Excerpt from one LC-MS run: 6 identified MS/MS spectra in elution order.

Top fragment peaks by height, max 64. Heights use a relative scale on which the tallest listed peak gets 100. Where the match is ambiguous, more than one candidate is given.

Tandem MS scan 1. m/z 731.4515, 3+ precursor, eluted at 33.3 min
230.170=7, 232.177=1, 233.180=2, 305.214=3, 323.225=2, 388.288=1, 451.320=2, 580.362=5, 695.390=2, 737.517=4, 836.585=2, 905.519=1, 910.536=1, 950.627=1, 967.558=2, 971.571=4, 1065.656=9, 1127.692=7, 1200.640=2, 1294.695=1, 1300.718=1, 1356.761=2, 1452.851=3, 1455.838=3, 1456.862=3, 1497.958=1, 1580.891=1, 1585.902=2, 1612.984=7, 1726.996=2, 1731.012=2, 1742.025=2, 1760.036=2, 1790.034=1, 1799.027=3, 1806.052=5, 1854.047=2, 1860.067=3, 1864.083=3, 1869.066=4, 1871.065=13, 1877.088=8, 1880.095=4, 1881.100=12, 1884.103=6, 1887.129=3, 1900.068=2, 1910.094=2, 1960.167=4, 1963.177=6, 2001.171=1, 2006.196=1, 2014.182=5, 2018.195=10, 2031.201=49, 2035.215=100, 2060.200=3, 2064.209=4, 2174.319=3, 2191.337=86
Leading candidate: [+304.2071]-K[+304.2071]VNDK[+304.2071]DEK[+304.2071], good, 90%
Share of listed intensity explained: 12%; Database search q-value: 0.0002
Peak assignments: 305.214 = tag ion, 451.320 = y1, 580.362 = y2, 695.390 = y3, 737.517 = b1, 836.585 = b2, 950.627 = b3, 1065.656 = b4, 1127.692 = y4, 1356.761 = y6, 1455.838 = y7, 1497.958 = b5, 1612.984 = b6, 1742.025 = b7

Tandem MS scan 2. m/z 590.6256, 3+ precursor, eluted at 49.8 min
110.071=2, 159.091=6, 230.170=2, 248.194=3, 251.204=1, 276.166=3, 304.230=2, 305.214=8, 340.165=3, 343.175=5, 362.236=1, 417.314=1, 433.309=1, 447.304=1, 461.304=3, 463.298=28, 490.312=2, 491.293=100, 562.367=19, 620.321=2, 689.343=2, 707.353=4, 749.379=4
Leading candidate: [+304.2071]-ADESWQGTVTDTR, good, 90%
Share of listed intensity explained: 14%; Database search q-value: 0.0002; Protein: Calsyntenin-3 (Clstn3, Q8R553)
Peak assignments: 159.091 = immonium W, 276.166 = y2, 305.214 = tag ion, 620.321 = b3, 689.343 = b4-H2O, 707.353 = b4, 749.379 = y7

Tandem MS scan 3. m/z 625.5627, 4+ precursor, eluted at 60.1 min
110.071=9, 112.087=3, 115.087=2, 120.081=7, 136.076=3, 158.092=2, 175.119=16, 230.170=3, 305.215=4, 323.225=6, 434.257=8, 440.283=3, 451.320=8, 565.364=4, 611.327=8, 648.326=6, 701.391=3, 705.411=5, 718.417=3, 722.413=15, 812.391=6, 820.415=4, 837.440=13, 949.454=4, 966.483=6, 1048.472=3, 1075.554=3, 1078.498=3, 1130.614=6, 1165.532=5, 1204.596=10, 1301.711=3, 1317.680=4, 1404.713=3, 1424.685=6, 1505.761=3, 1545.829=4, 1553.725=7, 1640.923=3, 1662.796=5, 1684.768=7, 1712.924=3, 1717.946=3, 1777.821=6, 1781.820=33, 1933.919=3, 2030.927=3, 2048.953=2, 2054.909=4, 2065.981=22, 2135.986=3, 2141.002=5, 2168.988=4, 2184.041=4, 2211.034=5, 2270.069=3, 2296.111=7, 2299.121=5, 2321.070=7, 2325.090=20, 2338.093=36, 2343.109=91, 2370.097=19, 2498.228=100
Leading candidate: [+304.2071]-EQRPMEELSEEDRFMLR, firm, 99%
Share of listed intensity explained: 35%; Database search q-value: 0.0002; Protein: Formin-like 1 (Fmnl1, A0A8I5ZYX6)
Peak assignments: 112.087 = immonium R-NH3, 120.081 = immonium F, 158.092 = y1-NH3, 175.119 = y1, 305.215 = tag ion, 434.257 = b1, 648.326 = y10++, 701.391 = b3-NH3, 718.417 = b3, 722.413 = y5, 820.415 = y6-NH3, 837.440 = y6, 949.454 = y7-NH3, 966.483 = y7, 1075.554 = b6, 1078.498 = y8-NH3, 1165.532 = y9-NH3, 1204.596 = b7, 1317.680 = b8, 1404.713 = b9, 1424.685 = y11, 1553.725 = y12, 1662.796 = b11, 1684.768 = y13, 1777.821 = b12, 1781.820 = y14, 1933.919 = b13, 2048.953 = y16-NH3, 2065.981 = y16

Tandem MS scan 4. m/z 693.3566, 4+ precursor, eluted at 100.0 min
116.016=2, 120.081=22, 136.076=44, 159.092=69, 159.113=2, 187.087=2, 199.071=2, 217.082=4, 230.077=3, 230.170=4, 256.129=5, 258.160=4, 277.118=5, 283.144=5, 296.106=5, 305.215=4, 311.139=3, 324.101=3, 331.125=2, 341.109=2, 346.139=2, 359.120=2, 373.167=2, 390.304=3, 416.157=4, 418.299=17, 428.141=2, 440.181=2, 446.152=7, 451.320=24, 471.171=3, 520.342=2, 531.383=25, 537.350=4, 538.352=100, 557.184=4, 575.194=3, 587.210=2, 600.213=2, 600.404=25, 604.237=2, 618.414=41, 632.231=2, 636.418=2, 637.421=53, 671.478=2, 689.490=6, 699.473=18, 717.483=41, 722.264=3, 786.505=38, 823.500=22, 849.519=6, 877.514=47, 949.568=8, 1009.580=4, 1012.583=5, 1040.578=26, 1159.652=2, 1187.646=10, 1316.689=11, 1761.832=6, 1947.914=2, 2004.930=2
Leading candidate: [+304.2071]-LISVC[+57.0215]YFESENDWWVSK[+304.2071], firm, 99%
Share of listed intensity explained: 88%; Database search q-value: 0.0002; Protein: Actin-related protein 2/3 complex subunit 1A (Arpc1a, Q99PD4)
Peak assignments: 120.081 = immonium F, 136.076 = immonium Y, 159.092 = immonium W, 199.071 = ES-H2O internal, 217.082 = ES internal, 230.077 = ND internal, 277.118 = FE internal, 283.144 = YF-CO internal, 296.106 = C[+57.0215]Y-CO internal, 305.215 = tag ion, 311.139 = YF internal, 324.101 = C[+57.0215]Y internal, 331.125 = SEN internal, 341.109 = END-H2O internal, 359.120 = END internal, 373.167 = WW internal, 390.304 = a1, 416.157 = NDW internal, 418.299 = b1, 440.181 = YFE internal, 446.152 = SEND internal, 451.320 = y1, 471.171 = C[+57.0215]YF internal, 520.342 = y2-H2O, 531.383 = b2, 538.352 = y2, 600.213 = C[+57.0215]YFE internal, 600.404 = b3-H2O, 618.414 = b3, 637.421 = y3, 689.490 = a4, 699.473 = b4-H2O, 717.483 = b4, 823.500 = y4, 849.519 = a5, 877.514 = b5, 1009.580 = y5, 1012.583 = a6, 1040.578 = b6, 1159.652 = a7, 1187.646 = b7, 1316.689 = b8, 1761.832 = b12, 1947.914 = b13

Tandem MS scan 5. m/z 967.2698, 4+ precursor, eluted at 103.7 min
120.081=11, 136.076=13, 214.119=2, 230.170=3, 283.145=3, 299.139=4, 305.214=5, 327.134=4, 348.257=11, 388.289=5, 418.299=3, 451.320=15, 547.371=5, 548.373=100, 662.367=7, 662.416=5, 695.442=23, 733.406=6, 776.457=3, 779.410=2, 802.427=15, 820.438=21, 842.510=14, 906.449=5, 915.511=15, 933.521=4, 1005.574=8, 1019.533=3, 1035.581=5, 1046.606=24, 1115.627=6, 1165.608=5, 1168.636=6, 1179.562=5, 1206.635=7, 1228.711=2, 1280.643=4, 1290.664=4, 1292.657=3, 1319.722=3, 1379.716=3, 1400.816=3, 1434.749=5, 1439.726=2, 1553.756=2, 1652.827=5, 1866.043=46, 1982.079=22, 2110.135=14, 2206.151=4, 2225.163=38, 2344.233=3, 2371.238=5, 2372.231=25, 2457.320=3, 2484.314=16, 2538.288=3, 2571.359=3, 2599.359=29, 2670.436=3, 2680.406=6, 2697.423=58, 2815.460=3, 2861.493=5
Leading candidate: [+304.2071]-LEDASILC[+57.0215]LDK[+304.2071]DQDFLNVYYFFPK[+304.2071], firm, 99%
Share of listed intensity explained: 66%; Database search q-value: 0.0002
Peak assignments: 120.081 = immonium F, 136.076 = immonium Y, 214.119 = NV internal, 299.139 = YY-CO internal, 305.214 = tag ion, 327.134 = YY internal, 418.299 = b1, 451.320 = y1, 548.373 = y2, 662.367 = b3, 695.442 = y3, 733.406 = b4, 802.427 = b5-H2O, 820.438 = b5, 842.510 = y4, 915.511 = b6-H2O, 933.521 = b6, 1005.574 = y5, 1046.606 = b7, 1168.636 = y6, 1206.635 = b8, 1319.722 = b9, 1434.749 = b10, 1982.079 = b12, 2110.135 = b13, 2225.163 = b14, 2344.233 = a15, 2372.231 = b15, 2571.359 = a17, 2599.359 = b17, 2680.406 = b18-H2O, 2861.493 = b19

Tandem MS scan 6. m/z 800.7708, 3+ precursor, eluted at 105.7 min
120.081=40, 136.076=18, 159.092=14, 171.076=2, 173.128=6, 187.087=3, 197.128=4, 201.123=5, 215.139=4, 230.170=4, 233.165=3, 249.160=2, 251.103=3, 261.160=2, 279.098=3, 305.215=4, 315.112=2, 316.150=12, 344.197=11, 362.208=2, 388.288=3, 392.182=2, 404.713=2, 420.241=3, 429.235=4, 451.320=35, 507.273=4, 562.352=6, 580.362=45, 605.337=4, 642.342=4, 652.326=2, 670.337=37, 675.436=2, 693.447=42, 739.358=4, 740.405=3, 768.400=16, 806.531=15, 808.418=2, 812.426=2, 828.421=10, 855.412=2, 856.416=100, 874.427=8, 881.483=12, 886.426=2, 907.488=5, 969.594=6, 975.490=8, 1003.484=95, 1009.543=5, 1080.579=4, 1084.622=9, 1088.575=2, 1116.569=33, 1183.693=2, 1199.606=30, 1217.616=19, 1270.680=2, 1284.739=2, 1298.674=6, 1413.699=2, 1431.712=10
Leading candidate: [+304.2071]-DSYWFITVDYLLEK[+304.2071], firm, 99%
Share of listed intensity explained: 88%; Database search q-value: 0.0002; Protein: Adenosine 5'-monophosphoramidase HINT3 (Hint3, F1M9G8)
Peak assignments: 120.081 = immonium F, 136.076 = immonium Y, 159.092 = immonium W, 173.128 = TV-CO internal, 197.128 = IT-H2O internal, 201.123 = TV internal, 215.139 = IT internal, 233.165 = FI-CO internal, 251.103 = SY internal, 261.160 = FI internal, 279.098 = DY internal, 305.215 = tag ion, 316.150 = TVD internal, 344.197 = FIT-H2O internal, 362.208 = FIT internal, 392.182 = DYL internal, 420.241 = b1, 429.235 = ITVD internal, 451.320 = y1, 507.273 = b2, 562.352 = y2-H2O, 580.362 = y2, 642.342 = a3, 652.326 = b3-H2O, 670.337 = b3, 675.436 = y3-H2O, 693.447 = y3, 806.531 = y4, 828.421 = a4, 856.416 = b4, 969.594 = y5, 975.490 = a5, 1003.484 = b5, 1084.622 = y6, 1088.575 = a6, 1116.569 = b6, 1183.693 = y7, 1199.606 = b7-H2O, 1217.616 = b7, 1284.739 = y8, 1298.674 = b8-H2O, 1413.699 = b9-H2O, 1431.712 = b9

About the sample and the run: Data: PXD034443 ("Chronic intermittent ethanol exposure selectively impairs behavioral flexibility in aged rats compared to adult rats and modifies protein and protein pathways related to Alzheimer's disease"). Sample organism: Rattus norvegicus. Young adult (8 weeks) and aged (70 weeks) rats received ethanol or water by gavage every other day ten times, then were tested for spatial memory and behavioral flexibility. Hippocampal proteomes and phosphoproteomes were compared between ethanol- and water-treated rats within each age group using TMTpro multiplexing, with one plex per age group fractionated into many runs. Peptides were produced with trypsin as the protease. Spectra from Q Exactive HF.